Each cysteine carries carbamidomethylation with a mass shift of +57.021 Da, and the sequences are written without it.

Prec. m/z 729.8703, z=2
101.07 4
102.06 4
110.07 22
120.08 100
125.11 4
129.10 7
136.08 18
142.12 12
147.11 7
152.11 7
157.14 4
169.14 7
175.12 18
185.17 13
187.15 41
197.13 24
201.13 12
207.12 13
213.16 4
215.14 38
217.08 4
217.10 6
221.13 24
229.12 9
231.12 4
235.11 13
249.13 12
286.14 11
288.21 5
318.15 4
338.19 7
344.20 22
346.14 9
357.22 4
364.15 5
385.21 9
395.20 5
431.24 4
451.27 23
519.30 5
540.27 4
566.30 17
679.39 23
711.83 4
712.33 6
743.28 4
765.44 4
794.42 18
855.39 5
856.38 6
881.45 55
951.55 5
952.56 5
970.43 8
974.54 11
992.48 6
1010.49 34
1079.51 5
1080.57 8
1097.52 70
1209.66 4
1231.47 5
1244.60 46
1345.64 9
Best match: LTFSESDIDYLR
Certainty: very strong
Formula: C65H99N15O23
Monoisotopic mass: 1457.7038 Da
Error: +15.2 ppm
Protein match: Nicotinate phosphoribosyltransferase (RAK27_09005, A0AAW9K3K9)
Precursor neutral mass: 1457.726 Da
Residues the ladder does not order: none
Fragment ions:
175.12	y1 +R
288.21	y2 +L
451.27	y3 +Y
566.30	y4 +D
679.39	y5 +I
794.42	y6 +D
881.45	y7 +S
1010.49	y8 +E
1097.52	y9 +S
1244.60	y10 +F
1345.64	y11 +T
215.14	b2 +LT
992.48	y8-H2O
1079.51	y9-H2O
540.27	y9-H2O++
197.13	b2-H2O
344.20	b3-H2O
431.24	b4-H2O
187.15	a2
201.13	int(DI-CO)
207.12	int(FS-CO)
217.08	int(SE)
217.10	int(FS-H2O)
221.13	int(TF-CO)
229.12	int(DI)
231.12	int(TF-H2O)
235.11	int(FS)
249.13	int(TF)
346.14	int(FSE-H2O)
364.15	int(FSE)
102.06	imm E
120.08	imm F
136.08	imm Y

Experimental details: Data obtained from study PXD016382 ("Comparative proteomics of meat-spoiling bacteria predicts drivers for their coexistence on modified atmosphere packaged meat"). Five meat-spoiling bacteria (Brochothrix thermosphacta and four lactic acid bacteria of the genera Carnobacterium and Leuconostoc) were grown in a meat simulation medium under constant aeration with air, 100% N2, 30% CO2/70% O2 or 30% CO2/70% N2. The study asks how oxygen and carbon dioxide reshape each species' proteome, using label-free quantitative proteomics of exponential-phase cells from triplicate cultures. Experimental condition: material: bacterial cells; medium: meat simulation medium; time: exponential growth phase. Proteolysis: trypsin. Recorded with HCD fragmentation (instrument: Q Exactive HF-X).